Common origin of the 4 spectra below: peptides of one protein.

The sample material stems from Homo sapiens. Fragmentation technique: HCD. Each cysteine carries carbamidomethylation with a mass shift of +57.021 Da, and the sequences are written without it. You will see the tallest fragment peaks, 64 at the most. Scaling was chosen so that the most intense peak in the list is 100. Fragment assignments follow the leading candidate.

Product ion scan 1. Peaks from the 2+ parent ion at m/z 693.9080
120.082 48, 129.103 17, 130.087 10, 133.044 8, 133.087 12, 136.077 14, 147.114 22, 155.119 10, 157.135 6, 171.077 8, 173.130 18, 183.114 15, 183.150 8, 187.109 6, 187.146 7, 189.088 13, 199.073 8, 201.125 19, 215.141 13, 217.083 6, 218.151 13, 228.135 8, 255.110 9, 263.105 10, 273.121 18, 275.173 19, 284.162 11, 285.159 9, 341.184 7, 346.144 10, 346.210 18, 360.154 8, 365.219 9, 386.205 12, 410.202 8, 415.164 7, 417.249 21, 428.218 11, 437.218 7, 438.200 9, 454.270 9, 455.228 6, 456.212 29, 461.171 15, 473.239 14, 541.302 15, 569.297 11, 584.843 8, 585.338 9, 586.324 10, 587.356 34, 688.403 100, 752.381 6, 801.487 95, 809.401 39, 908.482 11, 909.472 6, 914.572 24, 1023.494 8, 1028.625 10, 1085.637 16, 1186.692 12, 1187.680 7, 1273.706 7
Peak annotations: 129.103 is y1-H2O+, 130.087 is y1-NH3+, 147.114 is y1+, 171.077 is internal ST-H2O, 173.130 is a2+, 183.114 is b2-H2O+, 187.146 is internal IT-CO, 189.088 is internal ST, 201.125 is b2+, 215.141 is internal IT, 218.151 is y2+, 228.135 is internal NL, 255.110 is internal TGN-H2O, 273.121 is internal TGN, 275.173 is y3+, 284.162 is b3-H2O+, 285.159 is internal GNL, 341.184 is b4-H2O+, 346.210 is y4+, 360.154 is internal STGN, 386.205 is internal TGNL, 417.249 is y5+, 455.228 is b5-H2O+, 456.212 is b5-NH3+, 473.239 is b5+, 569.297 is b6-NH3+, 584.843 is y13-H2O++, 585.338 is y13-NH3++, 586.324 is b6+, 587.356 is y7+, 688.403 is y8+, 801.487 is y9+, 914.572 is y10+, 1028.625 is y11+, 1085.637 is y12+, 1186.692 is y13+
ID: ISTGNLITGLAAGAK
Match confidence: 0.99

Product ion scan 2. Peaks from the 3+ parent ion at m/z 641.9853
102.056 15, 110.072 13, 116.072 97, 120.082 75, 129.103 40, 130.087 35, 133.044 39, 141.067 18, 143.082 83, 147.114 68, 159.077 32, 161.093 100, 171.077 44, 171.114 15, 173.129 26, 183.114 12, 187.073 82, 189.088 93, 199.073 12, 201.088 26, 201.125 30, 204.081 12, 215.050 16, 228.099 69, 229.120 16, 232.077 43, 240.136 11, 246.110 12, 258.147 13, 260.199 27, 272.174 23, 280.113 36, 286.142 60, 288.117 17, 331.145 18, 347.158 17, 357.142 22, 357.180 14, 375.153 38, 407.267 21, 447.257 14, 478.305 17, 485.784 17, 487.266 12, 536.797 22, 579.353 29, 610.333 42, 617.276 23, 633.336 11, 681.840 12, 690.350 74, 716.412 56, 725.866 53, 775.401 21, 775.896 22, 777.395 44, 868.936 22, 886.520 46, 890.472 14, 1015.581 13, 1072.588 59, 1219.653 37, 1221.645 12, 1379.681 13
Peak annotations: 102.056 is immonium E, 110.072 is immonium H, 120.082 is immonium F, 129.103 is y1-H2O+, 130.087 is y1-NH3+, 133.044 is immonium C(cam), 141.067 is internal TG-H2O, 147.114 is y1+, 159.077 is internal TG, 161.093 is a2+, 171.077 is b2-H2O+, 171.114 is internal VA, 187.073 is internal GE, 189.088 is b2+, 201.125 is internal EV-CO, 204.081 is internal AC-CO, 228.099 is b3-H2O+, 229.120 is internal EV, 232.077 is internal AC, 246.110 is b3+, 260.199 is y2+, 286.142 is internal GEV, 331.145 is internal VAC, 347.158 is a4+, 357.142 is b4-H2O+, 357.180 is internal GEVA, 375.153 is b4+, 407.267 is y3+, 478.305 is y4+, 536.797 is y10++, 579.353 is y5+, 610.333 is y11++, 681.840 is y12-NH3++, 690.350 is y12++, 716.412 is y6+, 725.866 is y13++, 775.401 is y14++, 775.896 is y14++ isotope, 886.520 is y8+, 1072.588 is y10+, 1219.653 is y11+, 1379.681 is y12+
ID: STGEVACFGEGIHTAFLK
Match confidence: 0.99

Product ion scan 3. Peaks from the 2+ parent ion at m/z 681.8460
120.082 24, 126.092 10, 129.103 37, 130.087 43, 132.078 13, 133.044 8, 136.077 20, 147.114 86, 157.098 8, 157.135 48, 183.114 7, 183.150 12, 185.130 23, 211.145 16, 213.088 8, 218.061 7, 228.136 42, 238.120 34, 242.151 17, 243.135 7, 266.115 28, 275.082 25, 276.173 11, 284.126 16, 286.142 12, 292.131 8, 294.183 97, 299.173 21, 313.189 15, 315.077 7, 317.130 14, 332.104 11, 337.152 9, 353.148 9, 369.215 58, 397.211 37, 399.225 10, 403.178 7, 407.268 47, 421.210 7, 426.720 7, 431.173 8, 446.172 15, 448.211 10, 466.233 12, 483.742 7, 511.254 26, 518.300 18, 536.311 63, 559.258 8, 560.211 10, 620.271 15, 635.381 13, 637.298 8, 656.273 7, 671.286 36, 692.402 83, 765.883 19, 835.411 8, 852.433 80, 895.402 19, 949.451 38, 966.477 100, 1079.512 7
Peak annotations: 120.082 is immonium F, 129.103 is y1-H2O+, 130.087 is y1-NH3+, 133.044 is immonium C(cam), 147.114 is y1+, 157.098 is internal GV, 157.135 is internal AL-CO, 185.130 is internal AL, 213.088 is b2+, 218.061 is internal CG, 228.136 is internal LN, 243.135 is internal EL, 266.115 is b3-H2O+, 275.082 is internal NC, 276.173 is y2-H2O+, 284.126 is b3+, 286.142 is internal GVE, 294.183 is y2+, 299.173 is internal ALN, 317.130 is internal CGV, 332.104 is internal NCG, 369.215 is a4+, 397.211 is b4+, 399.225 is internal GVEL, 407.268 is y3+, 426.720 is y7++, 431.173 is internal NCGV, 446.172 is internal CGVE, 483.742 is y8++, 511.254 is b5+, 518.300 is y4-H2O+, 536.311 is y4+, 635.381 is y5+, 671.286 is b6+, 692.402 is y6+, 835.411 is y7-NH3+, 852.433 is y7+, 949.451 is y8-NH3+, 966.477 is y8+
ID: (-17.03)-QTALNCGVELFK
Match confidence: 0.99

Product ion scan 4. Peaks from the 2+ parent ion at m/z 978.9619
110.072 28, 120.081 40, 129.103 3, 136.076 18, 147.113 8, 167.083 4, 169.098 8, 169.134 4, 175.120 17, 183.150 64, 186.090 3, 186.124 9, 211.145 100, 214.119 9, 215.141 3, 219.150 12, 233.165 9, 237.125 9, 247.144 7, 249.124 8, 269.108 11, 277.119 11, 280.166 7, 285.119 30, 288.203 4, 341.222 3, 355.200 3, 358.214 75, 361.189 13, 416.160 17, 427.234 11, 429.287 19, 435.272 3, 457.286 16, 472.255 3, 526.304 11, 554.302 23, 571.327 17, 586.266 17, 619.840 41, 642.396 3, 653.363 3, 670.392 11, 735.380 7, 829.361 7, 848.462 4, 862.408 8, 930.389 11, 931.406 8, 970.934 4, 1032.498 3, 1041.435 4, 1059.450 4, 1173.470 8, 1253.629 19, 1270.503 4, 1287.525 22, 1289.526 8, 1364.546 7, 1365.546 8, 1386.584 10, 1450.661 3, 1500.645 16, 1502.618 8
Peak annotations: 110.072 is immonium H, 120.081 is immonium F, 183.150 is a2+, 186.124 is internal VN-CO, 211.145 is b2+, 214.119 is internal VN, 219.150 is internal FV-CO, 247.144 is internal FV, 269.108 is internal MH, 285.119 is y2+, 358.214 is b3+, 361.189 is internal FVN, 416.160 is y3+, 429.287 is a4+, 457.286 is b4+, 554.302 is b5-NH3+, 571.327 is b5+, 586.266 is y5+, 642.396 is a6+, 653.363 is b6-NH3+, 670.392 is b6+, 829.361 is y7+, 930.389 is y8+, 1041.435 is y9-NH3+, 1173.470 is y10+, 1270.503 is y11-NH3+, 1287.525 is y11+, 1386.584 is y12+, 1500.645 is y13+
ID: PLFVNVNDQTNEGIMHE
Match confidence: 0.99

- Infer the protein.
  Carbamoyl-phosphate synthase [ammonia], mitochondrial (CPS1, P31327).

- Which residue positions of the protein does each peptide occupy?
  ISTGNLITGLAAGAK (293-307), PLFVNVNDQTNEGIMHE (351-367), QTALNCGVELFK (511-522), STGEVACFGEGIHTAFLK (1331-1348).

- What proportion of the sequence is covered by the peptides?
  They cover 4% of the protein, 62 of its 1500 residues.